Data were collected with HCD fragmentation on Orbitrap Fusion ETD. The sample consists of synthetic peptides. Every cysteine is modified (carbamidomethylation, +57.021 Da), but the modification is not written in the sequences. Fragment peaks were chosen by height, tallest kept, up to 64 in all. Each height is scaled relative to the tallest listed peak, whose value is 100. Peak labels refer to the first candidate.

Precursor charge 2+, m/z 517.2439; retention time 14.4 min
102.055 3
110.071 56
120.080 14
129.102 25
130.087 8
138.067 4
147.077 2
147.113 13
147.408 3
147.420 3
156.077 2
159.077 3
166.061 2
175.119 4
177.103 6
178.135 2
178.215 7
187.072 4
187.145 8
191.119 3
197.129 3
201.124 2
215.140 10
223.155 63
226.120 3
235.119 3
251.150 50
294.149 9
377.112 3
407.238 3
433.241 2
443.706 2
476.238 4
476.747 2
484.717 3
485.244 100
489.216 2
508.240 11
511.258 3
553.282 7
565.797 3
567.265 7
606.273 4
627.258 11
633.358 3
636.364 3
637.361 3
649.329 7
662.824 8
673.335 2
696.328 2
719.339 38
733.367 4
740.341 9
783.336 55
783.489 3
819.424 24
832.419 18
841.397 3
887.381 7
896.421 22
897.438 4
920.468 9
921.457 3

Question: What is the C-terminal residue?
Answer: Lysine, K.

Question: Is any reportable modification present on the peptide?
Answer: Yes, it bears oxidation on M7.

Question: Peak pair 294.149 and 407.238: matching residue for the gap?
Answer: The observed gap, 113.089, agrees with the residue mass of leucine or isoleucine (L/I), 113.084.

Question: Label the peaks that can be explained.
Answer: 147.113 y1 +K, 294.149 y2 +M(+15.99), 407.238 y3 +L, 567.265 y4 +C, 783.336 y6 +SE, 896.421 y7 +I, 251.150 b2 +HI, 627.258 b5 +SEC, 740.341 b6 +L, 887.381 b7 +M(+15.99), 129.102 y1-18, 130.087 y1-17, 719.339 y6-64, 832.419 y7-64, 223.155 a2, 485.244 parent-64^2, 508.240 parent-18^2, 201.124 int IS, 377.112 int SEC, 102.055 immonium E, 110.071 immonium H, 897.438 y7 isotope

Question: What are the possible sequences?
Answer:
- HISECLM(+15.99)K | 99%

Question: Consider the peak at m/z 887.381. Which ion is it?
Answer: m/z: 887.381 | Ion: b7 | Description: the first 7 residues (HISECLM), charge 1+